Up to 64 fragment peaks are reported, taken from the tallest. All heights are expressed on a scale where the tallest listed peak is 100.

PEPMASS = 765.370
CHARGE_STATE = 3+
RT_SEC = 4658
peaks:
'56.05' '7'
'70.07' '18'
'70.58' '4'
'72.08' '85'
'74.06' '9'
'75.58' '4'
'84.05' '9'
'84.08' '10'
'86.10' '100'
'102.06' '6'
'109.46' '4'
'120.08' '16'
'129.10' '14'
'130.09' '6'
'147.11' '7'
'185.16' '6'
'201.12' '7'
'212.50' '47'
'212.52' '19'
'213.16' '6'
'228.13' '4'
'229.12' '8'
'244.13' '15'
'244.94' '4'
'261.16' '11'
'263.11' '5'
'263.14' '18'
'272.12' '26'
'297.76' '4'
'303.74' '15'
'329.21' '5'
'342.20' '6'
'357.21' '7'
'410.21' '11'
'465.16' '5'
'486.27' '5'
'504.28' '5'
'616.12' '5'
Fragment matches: 72.08 = imm. V | 74.06 = y1²⁺ | 84.05 = imm. E-H2O | 84.08 = imm. K-NH3 | 86.10 = imm. L/I | 102.06 = imm. E | 120.08 = imm. F | 129.10 = y1-H2O | 130.09 = y1-NH3 | 147.11 = y1 | 185.16 = internal VI-CO | 201.12 = internal IS | 213.16 = internal VI | 229.12 = internal DI | 244.13 = a3 | 261.16 = y2 | 272.12 = b3 | 357.21 = internal GVIS | 410.21 = internal YFV | 465.16 = internal SDFD
Interpretation: DGVISDFDITEAM[Oxidation]LTYFVNK
Confidence: 60%
Competing matches: n/a
Precursor neutral mass: 2293.088 Da

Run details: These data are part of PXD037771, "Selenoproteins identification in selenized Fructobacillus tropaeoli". Species sampled: Fructobacillus tropaeoli. Conditions of this sample: strain: CRL 2034; material: cell-free extract; medium: MRSf; time: 24 h growth; extract: size-exclusion chromatography selenium peak fraction, trypsin digest. The peptides result from digestion with trypsin. The instrument in this experiment was Q Exactive HF; ions were fragmented by HCD.